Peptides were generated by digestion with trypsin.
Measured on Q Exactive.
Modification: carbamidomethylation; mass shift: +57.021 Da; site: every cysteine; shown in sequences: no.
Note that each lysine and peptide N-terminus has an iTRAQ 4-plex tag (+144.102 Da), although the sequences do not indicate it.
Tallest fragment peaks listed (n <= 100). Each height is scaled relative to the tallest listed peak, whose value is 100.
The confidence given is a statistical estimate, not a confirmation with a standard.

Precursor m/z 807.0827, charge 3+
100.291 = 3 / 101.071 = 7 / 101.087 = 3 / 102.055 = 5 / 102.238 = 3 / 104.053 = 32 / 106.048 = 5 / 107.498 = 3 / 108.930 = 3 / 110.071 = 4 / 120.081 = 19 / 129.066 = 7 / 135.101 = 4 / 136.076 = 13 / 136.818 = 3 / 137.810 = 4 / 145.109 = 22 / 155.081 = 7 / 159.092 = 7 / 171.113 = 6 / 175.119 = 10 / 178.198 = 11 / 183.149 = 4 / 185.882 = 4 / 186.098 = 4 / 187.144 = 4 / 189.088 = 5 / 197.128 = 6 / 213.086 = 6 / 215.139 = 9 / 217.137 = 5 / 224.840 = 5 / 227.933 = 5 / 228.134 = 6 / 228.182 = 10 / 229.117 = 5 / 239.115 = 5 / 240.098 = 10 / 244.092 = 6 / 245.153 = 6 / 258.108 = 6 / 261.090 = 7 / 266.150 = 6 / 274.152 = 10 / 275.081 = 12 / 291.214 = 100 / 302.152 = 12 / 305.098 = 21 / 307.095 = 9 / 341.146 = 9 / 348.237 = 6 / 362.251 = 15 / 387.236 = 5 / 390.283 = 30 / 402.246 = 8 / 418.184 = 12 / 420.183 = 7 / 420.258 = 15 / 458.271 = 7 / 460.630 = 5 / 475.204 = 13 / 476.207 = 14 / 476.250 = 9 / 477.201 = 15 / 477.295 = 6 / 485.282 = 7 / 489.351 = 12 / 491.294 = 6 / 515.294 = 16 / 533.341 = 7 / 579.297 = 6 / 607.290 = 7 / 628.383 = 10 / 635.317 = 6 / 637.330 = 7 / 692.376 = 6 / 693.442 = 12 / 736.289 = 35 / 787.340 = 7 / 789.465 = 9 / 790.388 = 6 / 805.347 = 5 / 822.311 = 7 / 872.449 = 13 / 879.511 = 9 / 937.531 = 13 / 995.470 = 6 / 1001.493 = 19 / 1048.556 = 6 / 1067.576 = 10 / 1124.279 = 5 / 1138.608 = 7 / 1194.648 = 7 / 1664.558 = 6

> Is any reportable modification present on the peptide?
No, none to report.

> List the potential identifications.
{"ELQLEDEMEQQLLNAEAK": 0.99}

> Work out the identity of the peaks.
101.071 [Q immonium]; 102.055 [E immonium]; 104.053 [M immonium]; 145.109 [whole tag]; 274.152 [b1]; 291.214 [y1]; 362.251 [y2]; 387.236 [b2]; 491.294 [y3]; 515.294 [b3]; 628.383 [b4]; 789.465 [y6]; 872.449 [b6]; 1001.493 [b7]